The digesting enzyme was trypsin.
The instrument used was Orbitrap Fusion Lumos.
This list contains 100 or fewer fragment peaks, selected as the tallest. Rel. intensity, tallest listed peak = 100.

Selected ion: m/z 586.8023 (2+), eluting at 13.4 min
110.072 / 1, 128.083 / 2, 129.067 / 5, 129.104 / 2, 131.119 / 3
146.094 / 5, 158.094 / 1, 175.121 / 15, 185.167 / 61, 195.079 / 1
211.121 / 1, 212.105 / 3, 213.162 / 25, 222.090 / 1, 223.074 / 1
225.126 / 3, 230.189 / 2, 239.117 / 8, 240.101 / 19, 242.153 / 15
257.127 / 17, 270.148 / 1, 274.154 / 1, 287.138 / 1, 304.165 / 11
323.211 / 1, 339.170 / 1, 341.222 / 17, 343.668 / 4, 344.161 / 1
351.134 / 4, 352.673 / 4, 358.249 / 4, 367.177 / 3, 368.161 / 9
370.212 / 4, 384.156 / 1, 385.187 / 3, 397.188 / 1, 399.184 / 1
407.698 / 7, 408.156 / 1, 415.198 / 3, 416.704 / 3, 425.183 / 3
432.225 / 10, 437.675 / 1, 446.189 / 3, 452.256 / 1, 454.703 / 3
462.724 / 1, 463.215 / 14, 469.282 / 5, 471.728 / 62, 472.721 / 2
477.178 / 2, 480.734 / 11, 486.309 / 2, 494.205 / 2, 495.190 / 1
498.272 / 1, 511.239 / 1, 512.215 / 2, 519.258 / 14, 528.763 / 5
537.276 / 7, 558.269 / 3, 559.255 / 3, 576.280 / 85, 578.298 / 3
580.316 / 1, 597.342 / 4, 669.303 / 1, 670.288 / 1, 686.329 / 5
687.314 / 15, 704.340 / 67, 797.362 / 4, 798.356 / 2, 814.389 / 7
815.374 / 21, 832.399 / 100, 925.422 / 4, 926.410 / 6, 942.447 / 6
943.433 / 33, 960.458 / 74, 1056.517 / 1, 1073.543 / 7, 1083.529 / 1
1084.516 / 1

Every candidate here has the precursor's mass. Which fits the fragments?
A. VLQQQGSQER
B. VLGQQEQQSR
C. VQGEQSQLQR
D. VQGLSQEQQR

Option A. Matches among the b and y ions: 17 for A, 6 for B, 3 for C and 3 for D.

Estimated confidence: confident, 99%
Peak assignments:
158.094	y1-NH3
175.121	y1
185.167	a2
213.162	b2
242.153	int(LQ)
257.127	int(QQ)
287.138	y2-NH3
304.165	y2
323.211	b3-H2O
341.222	b3
343.668	y6-H2O++
344.161	y6-NH3++
352.673	y6++
370.212	int(LQQ)
385.187	int(QQQ)
407.698	y7-H2O++
415.198	y3-NH3
416.704	y7++
432.225	y3
452.256	b4-NH3
469.282	b4
471.728	y8-H2O++
480.734	y8++
498.272	int(LQQQ)
519.258	y4
528.763	y9-NH3++
537.276	y9++
558.269	y5-H2O
559.255	y5-NH3
576.280	y5
578.298	precursor-NH3++
580.316	b5-NH3
597.342	b5
686.329	y6-H2O
687.314	y6-NH3
704.340	y6
814.389	y7-H2O
815.374	y7-NH3
832.399	y7
942.447	y8-H2O
943.433	y8-NH3
960.458	y8
1056.517	y9-NH3
1073.543	y9